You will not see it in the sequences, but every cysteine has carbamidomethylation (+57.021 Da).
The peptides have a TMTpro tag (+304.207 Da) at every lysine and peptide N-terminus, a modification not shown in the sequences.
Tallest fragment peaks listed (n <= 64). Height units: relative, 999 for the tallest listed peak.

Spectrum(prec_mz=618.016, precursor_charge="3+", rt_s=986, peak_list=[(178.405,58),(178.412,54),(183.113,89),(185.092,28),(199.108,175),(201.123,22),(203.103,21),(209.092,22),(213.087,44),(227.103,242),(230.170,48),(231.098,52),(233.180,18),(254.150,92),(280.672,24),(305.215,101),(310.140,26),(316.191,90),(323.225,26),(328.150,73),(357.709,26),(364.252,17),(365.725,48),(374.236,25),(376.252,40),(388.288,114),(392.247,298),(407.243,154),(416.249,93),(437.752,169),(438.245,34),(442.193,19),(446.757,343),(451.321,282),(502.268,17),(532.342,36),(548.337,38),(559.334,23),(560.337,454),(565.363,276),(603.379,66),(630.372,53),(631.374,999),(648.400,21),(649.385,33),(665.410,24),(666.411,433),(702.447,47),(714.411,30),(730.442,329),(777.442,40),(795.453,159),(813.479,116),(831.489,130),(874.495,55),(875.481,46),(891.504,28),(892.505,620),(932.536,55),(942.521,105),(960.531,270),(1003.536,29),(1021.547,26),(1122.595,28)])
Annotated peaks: 183.11 -> internal-VT-H2O, 199.11 -> internal-EP-CO, 201.12 -> internal-VT, 203.10 -> internal-TE-CO, 209.09 -> internal-EP-H2O, 213.09 -> internal-TE-H2O, 227.10 -> internal-EP, 231.10 -> internal-TE, 305.22 -> intact tag, 310.14 -> internal-TEP-H2O, 328.15 -> internal-TEP, 364.25 -> a(1), 392.25 -> b(1), 437.75 -> y(5)-H2O^2+, 438.25 -> y(5)-NH3^2+, 442.19 -> internal-PETN, 446.76 -> y(5)^2+, 451.32 -> y(1), 502.27 -> y(6)-H2O^2+, 532.34 -> a(3), 548.34 -> y(2)-NH3, 560.34 -> b(3), 565.36 -> y(2), 603.38 -> a(4), 631.37 -> b(4), 648.40 -> y(3)-H2O, 649.39 -> y(3)-NH3, 666.41 -> y(3), 702.45 -> a(5), 730.44 -> b(5), 777.44 -> y(4)-H2O, 795.45 -> y(4), 813.48 -> b(6)-H2O, 831.49 -> b(6), 874.50 -> y(5)-H2O, 875.48 -> y(5)-NH3, 892.51 -> y(5), 932.54 -> a(7), 942.52 -> b(7)-H2O, 960.53 -> b(7), 1003.54 -> y(6)-H2O, 1021.55 -> y(6), 1122.60 -> y(7)
Candidate: SPAAVTEPETNK (almost certain)
Mods: only the fixed ones
Elemental formula: C68[13C]14H136N16[15N]4O27
Backbone bonds with an ion: 10 of 11
From protein: Katanin p60 ATPase-containing subunit A1 (KATNA1, O75449)
Taxon: Homo sapiens
Precursor neutral mass: 1851.026 Da
Order taken from the database: P2-A3

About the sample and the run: Species of origin: Homo sapiens. Sample conditions: strain: HCT116; material: cell lysate; extract: soluble fraction after 48-58 °C heat gradient; multiplexed treatments: water control, O-acetyl-ADP-ribose, ADP-ribose, nicotinamide, NAD, AMP (1 mM each). Enzymatic digestion was performed using trypsin. For these measurements the instrument was Orbitrap Fusion Lumos and fragmentation was done by HCD.